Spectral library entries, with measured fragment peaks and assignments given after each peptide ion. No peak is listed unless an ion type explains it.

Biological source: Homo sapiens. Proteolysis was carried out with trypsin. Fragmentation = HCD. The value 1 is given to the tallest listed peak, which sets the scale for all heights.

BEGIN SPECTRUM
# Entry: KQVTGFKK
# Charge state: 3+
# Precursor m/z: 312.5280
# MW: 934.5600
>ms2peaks
101.072 = 0.04 <imm. Q>
101.108 = 0.04 <a1>
120.081 = 0.33 <imm. F>
129.103 = 1.00 <y1-H2O>
130.087 = 0.14 <y1-NH3>
147.113 = 0.17 <y1>
200.140 = 0.11 <int. QV-CO>
211.642 = 0.04 <y3 2+>
220.629 = 0.05 <b4-NH3 2+>
228.135 = 0.06 <int. QV>
239.150 = 0.07 <b2-H2O>
240.135 = 0.26 <b2-NH3>
240.153 = 0.08 <y4 2+>
257.198 = 0.06 <y2-H2O>
258.182 = 0.04 <y2-NH3>
275.208 = 0.18 <y2>
276.171 = 0.09 <int. FK>
290.677 = 0.08 <y5 2+>
306.852 = 0.34 <precursor-NH3 3+>
338.219 = 0.06 <b3-H2O>
339.203 = 0.16 <b3-NH3>
356.230 = 0.13 <b3>
386.230 = 0.04 <b7-H2O 2+>
386.721 = 0.04 <b7-NH3 2+>
395.235 = 0.12 <b7 2+>
395.727 = 0.20 <y7-NH3 2+>
404.241 = 0.05 <y7 2+>
422.276 = 0.09 <y3>
479.299 = 0.35 <y4>
580.346 = 0.21 <y5>
END SPECTRUM
Confidence in the match: very strong, 99%